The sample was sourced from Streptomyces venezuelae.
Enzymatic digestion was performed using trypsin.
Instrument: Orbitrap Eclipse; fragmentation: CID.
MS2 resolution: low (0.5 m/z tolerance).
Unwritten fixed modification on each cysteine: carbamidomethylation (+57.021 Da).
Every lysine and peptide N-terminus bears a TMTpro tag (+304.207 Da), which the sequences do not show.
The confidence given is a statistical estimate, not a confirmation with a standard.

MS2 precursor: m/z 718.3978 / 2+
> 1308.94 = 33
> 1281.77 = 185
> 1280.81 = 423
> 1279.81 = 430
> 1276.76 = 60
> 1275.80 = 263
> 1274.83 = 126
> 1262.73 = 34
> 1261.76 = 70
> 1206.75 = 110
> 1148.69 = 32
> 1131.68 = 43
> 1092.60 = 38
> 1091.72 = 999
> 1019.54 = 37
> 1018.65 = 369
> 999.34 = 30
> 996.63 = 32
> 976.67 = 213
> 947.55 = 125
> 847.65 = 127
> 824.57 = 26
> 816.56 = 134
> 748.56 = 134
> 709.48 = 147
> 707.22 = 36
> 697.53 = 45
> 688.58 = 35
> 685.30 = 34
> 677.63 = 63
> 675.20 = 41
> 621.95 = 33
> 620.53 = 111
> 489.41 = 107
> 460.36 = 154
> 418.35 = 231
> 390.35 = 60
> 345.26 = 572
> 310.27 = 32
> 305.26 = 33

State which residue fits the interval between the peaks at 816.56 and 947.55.
The step is 130.99; methionine (M) has residue mass 131.04 and matches it.

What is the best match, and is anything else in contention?
1. LAMGAVEDGLR	high

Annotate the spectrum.
345.26 [y3], 390.35 [a1], 418.35 [b1], 460.36 [y4], 489.41 [b2], 620.53 [b3], 677.63 [b4], 688.58 [y6], 709.48 [precursor-H2O^2], 748.56 [b5], 816.56 [y8], 847.65 [b6], 947.55 [y9], 976.67 [b7], 1018.65 [y10], 1019.54 [y10 iso1], 1091.72 [b8], 1092.60 [b8 iso1], 1131.68 [b9-NH3], 1148.69 [b9], 1261.76 [b10], 1262.73 [b10 iso1]

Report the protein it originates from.
Methylisocitrate lyase (prpB, A0A5P2DVK0), residues 245 to 255.

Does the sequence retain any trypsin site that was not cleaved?
It has none.

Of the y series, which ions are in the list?
y3, y4, y6, y8, y9 and y10.